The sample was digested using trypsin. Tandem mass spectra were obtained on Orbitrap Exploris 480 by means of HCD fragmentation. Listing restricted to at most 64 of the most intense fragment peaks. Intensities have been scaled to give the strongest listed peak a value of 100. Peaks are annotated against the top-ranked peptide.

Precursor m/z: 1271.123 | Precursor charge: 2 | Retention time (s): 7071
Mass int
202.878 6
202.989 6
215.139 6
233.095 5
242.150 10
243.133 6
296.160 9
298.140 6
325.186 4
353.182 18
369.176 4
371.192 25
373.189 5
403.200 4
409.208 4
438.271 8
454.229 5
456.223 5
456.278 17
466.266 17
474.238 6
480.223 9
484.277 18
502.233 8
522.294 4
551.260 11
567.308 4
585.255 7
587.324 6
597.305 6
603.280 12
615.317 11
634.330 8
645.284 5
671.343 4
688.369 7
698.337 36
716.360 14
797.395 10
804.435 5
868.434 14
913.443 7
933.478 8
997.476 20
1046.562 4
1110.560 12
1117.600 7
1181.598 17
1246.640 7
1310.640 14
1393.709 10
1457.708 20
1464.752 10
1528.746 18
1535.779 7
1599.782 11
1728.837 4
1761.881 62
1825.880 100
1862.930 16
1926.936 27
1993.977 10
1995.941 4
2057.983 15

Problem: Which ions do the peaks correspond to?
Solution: {"215.139": "a2", "233.095": "internal MT", "242.150": "internal IAG", "243.133": "b2", "296.160": "b3-18", "298.140": "internal PEA", "353.182": "b4-18", "369.176": "internal PEAA", "371.192": "b4", "373.189": "internal AGLM", "403.200": "internal GLMT", "456.278": "a5", "466.266": "b5-18", "480.223": "y4", "484.277": "b5", "551.260": "y5", "587.324": "a6", "597.305": "b6-18", "615.317": "b6", "634.330": "y6-64", "645.284": "internal PEAAFE", "688.369": "a7", "716.360": "b7", "797.395": "y7", "804.435": "y8-64", "868.434": "y8", "913.443": "y17^2", "933.478": "y9-64", "997.476": "y9", "1046.562": "y10-64", "1110.560": "y10", "1117.600": "y11-64", "1181.598": "y11", "1246.640": "y12-64", "1310.640": "y12", "1393.709": "y13-64", "1457.708": "y13", "1464.752": "y14-64", "1528.746": "y14", "1535.779": "y15-64", "1599.782": "y15", "1728.837": "y16", "1761.881": "y17-64", "1825.880": "y17", "1862.930": "y18-64", "1926.936": "y18", "1993.977": "y19-64", "2057.983": "y19"}

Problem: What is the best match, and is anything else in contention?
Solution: EIAGLMTPEAAFEAIEAVFASM[Oxidation]AR
P(correct): 0.99

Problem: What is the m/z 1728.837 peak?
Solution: The ion y16 accounts for m/z 1728.837: the last 16 residues (EAAFEAIEAVFASMAR), charge 1+.

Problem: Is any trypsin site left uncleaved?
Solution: The peptide contains none.

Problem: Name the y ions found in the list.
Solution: y4, y5, y7, y8, y9, y10, y11, y12, y13, y14, y15, y16, y17, y18 and y19.